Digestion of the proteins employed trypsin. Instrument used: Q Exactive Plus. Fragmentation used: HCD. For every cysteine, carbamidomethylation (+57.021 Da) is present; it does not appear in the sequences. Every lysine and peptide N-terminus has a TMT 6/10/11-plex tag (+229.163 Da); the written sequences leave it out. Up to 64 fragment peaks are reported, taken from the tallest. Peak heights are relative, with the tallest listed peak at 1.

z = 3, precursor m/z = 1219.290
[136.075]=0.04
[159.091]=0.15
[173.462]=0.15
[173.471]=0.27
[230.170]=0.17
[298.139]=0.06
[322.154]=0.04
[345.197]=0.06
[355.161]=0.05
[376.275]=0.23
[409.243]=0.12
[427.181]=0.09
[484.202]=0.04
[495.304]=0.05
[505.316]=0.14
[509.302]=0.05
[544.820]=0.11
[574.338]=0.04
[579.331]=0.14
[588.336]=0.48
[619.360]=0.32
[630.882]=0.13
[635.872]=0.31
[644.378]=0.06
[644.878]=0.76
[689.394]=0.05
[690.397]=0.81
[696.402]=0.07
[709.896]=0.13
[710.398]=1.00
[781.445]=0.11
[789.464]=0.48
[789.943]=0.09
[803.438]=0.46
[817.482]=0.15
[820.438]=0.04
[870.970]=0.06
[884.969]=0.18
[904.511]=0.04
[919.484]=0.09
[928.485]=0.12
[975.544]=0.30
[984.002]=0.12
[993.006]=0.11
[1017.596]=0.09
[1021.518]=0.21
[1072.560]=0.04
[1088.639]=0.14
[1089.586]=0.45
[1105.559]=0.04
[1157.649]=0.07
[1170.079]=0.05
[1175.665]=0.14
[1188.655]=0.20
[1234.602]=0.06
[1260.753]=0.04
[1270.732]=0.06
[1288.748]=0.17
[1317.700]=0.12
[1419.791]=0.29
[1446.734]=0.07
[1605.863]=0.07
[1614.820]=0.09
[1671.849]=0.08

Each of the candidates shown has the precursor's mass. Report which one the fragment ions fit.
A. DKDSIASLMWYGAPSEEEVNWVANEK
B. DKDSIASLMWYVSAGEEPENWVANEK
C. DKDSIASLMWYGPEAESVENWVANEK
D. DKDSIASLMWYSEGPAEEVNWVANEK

The answer is D.

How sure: firm, 99%
Peak identities: imm. Y = 136.075; imm. W = 159.091; tag ion = 230.170; int. PAE = 298.139; b1 = 345.197; int. EGPA = 355.161; y1 = 376.275; b3^2 = 409.243; int. PAEE = 427.181; y2 = 505.316; b5^2 = 509.302; b6^2 = 544.820; b7-H2O^2 = 579.331; b7^2 = 588.336; y3 = 619.360; b8-H2O^2 = 635.872; b8^2 = 644.878; y4 = 690.397; b9^2 = 710.398; y5 = 789.464; b10^2 = 803.438; b3 = 817.482; b11^2 = 884.969; b4 = 904.511; b12-H2O^2 = 919.484; b12^2 = 928.485; y6 = 975.544; b13-H2O^2 = 984.002; b13^2 = 993.006; b5 = 1017.596; b14^2 = 1021.518; y7-NH3 = 1072.560; b6 = 1088.639; y7 = 1089.586; b16^2 = 1105.559; b7-H2O = 1157.649; b17^2 = 1170.079; b7 = 1175.665; y8 = 1188.655; b18^2 = 1234.602; a8 = 1260.753; b8-H2O = 1270.732; b8 = 1288.748; y9 = 1317.700; b9 = 1419.791; y10 = 1446.734; b10 = 1605.863; y12 = 1614.820; y13 = 1671.849